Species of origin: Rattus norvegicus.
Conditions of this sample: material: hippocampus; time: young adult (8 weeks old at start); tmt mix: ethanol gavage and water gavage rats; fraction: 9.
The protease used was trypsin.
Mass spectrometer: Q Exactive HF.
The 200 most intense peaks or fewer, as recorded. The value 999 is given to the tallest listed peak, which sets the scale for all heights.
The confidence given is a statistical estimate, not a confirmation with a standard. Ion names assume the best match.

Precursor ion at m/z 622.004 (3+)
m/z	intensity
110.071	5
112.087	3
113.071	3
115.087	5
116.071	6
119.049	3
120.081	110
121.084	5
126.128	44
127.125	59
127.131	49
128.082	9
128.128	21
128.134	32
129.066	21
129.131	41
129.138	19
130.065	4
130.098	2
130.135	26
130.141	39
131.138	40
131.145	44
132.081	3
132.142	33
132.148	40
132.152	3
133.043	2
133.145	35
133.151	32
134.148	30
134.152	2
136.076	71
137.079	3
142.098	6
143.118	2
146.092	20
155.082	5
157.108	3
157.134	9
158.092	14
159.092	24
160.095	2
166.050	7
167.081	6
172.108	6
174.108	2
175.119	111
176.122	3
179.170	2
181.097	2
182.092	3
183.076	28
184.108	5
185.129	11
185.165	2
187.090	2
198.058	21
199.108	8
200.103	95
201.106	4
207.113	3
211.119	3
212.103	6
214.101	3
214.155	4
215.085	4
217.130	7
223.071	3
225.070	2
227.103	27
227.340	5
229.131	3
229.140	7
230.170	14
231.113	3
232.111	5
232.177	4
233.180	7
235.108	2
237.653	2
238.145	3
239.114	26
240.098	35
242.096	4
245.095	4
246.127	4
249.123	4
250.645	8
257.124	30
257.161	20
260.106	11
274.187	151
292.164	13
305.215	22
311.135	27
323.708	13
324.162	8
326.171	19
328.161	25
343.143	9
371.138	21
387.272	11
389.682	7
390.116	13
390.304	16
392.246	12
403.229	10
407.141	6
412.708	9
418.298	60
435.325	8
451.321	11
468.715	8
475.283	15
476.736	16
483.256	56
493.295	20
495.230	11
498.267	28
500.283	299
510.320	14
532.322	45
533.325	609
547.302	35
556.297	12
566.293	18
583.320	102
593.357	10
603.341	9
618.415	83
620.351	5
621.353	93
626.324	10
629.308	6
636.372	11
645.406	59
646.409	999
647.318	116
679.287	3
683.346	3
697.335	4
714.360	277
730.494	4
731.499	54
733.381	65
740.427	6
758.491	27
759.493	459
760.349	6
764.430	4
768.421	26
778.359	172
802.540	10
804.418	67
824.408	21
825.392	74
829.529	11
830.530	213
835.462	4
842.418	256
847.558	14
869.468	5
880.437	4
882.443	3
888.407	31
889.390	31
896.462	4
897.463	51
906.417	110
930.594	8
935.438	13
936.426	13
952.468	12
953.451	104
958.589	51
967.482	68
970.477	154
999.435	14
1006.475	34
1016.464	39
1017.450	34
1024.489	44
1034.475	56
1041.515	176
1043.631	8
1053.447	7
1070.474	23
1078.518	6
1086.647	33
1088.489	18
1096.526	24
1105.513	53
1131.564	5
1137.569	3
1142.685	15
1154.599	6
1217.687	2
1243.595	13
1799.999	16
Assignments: 112.087: R-NH3 immonium, 126.128: reporter, 127.125: reporter, 127.131: reporter, 128.128: reporter, 128.134: reporter, 129.131: reporter, 129.138: reporter, 130.135: reporter, 130.141: reporter, 131.138: reporter, 131.145: reporter, 132.142: reporter, 132.148: reporter, 132.152: reporter, 133.145: reporter, 133.151: reporter, 134.148: reporter, 134.152: reporter, 157.108: y1-H2O, 157.134: internal-IA-CO, 158.092: y1-NH3, 172.108: internal-AQ-CO, 175.119: y1, 176.122: y1 13C, 185.129: internal-IA, 199.108: internal-PE-CO, 200.103: internal-AQ, 201.106: internal-AQ 13C, 227.103: internal-PE, 229.131: internal-QQ-CO, 232.111: internal-QM-CO, 245.095: internal-M(ox)P, 250.645: y4++, 257.124: internal-QQ, 257.161: y2-NH3, 260.106: internal-QM, 274.187: y2, 292.164: y5-CH4SO++, 305.215: whole tag, 324.162: y5++, 326.171: internal-PEV, 328.161: internal-AQQ, 389.682: y6++, 390.304: a1, 403.229: y3, 407.141: internal-QMM(ox), 418.298: b1, 483.256: y4-NH3, 500.283: y4, 533.325: b2, 583.320: y5-CH4SO, 618.415: a3, 629.308: y5-H2O, 646.409: b3, 647.318: y5, 714.360: y6-CH4SO, 731.499: a4, 759.493: b4, 760.349: y6-H2O, 778.359: y6, 802.540: a5, 830.530: b5, 842.418: y7-CH4SO, 888.407: y7-H2O, 889.390: y7-NH3, 906.417: y7, 930.594: a6, 958.589: b6, 970.477: y8-CH4SO, 1016.464: y8-H2O, 1017.450: y8-NH3, 1034.475: y8, 1041.515: y9-CH4SO, 1086.647: b7, 1088.489: y9-NH3, 1105.513: y9, 1154.599: y10-CH4SO, 1217.687: b8
Candidates:
* (tmtpro)-LDLIAQQMM(ox)PEVR - 0.98
Modified residues: a TMTpro tag on the N-terminus and oxidation on M9; Calculated monoisotopic mass: 1862.9919 Da; Intensity explained: 75%; Precursor neutral mass: 1862.990 Da